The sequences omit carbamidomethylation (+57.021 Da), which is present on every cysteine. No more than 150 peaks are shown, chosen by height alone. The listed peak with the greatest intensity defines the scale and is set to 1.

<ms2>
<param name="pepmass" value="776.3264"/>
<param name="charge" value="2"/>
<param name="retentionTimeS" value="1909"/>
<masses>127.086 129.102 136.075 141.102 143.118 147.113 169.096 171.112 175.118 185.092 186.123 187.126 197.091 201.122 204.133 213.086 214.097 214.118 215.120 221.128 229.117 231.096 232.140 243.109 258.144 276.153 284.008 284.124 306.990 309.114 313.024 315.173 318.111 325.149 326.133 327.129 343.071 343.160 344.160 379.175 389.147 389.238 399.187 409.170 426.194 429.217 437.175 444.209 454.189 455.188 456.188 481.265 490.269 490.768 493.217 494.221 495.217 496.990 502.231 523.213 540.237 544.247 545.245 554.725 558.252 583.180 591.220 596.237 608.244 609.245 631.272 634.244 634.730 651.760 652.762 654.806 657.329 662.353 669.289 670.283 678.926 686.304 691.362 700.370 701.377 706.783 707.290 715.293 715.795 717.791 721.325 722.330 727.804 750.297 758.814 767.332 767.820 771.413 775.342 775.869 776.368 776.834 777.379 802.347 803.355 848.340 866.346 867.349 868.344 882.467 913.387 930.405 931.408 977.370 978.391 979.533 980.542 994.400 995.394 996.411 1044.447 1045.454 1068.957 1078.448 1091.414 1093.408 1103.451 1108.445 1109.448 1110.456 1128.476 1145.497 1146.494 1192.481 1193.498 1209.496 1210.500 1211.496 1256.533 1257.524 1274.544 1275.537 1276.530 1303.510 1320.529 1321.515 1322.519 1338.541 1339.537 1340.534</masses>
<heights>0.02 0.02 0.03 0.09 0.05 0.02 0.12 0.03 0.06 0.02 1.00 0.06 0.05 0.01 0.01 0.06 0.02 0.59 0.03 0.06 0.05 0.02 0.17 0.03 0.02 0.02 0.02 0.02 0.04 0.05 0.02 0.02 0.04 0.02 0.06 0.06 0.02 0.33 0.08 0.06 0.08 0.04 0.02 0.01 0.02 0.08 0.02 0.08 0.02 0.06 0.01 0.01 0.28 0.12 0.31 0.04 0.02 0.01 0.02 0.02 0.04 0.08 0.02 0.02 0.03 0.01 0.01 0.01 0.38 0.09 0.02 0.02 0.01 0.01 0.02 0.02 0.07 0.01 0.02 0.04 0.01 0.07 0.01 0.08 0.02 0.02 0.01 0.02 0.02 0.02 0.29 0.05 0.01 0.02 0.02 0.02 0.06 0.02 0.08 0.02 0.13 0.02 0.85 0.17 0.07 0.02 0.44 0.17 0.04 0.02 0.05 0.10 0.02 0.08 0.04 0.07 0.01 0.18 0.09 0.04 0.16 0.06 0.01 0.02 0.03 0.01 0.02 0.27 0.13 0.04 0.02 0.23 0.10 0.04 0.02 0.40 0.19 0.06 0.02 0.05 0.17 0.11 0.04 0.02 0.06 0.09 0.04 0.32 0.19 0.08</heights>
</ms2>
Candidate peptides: {"NVETNQCLDN[Deamidated]MGR": 0.99}
Mods: deamidation on N10 | Chemical formula: C59H98N20O25S2 | Intensity explained: 48% | Backbone bonds with an ion: 7 of 12 | Neutral mass: 1550.638 Da
Peak labels:
  175.12 y1
  186.12 a2
  187.13 a2 13C
  197.09 b2-NH3
  201.12 internal VE-CO
  213.09 internal ET-H2O
  214.12 b2
  215.12 b2 13C
  229.12 internal VE
  231.10 internal ET
  232.14 y2
  243.11 internal NQ
  325.15 b3-H2O
  326.13 b3-NH3
  343.16 b3
  344.16 b3 13C
  389.15 internal CLD
  426.19 b4-H2O
  444.21 b4
  540.24 b5-H2O
  554.73 y9²⁺
  558.25 b5
  596.24 y10-H2O²⁺
  669.29 b6-NH3
  686.30 b6
  767.33 precursor-H2O²⁺
  767.82 precursor-NH3²⁺
  848.34 y7-H2O
  866.35 y7
  867.35 y7 13C
  977.37 y8-NH3
  994.40 y8
  1091.41 y9-NH3
  1108.45 y9
  1109.45 y9 13C
  1110.46 y9 13C2
  1192.48 y10-NH3
  1209.50 y10
  1210.50 y10 13C
  1211.50 y10 13C2
  1303.51 b11-NH3
  1320.53 b11
  1321.52 y11-NH3
  1322.52 y11-NH3 13C
  1338.54 y11
  1339.54 y11 13C
  1340.53 y11 13C2

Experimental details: The sample was obtained from Homo sapiens. Protein digestion was performed with trypsin. How were the ions fragmented? By HCD.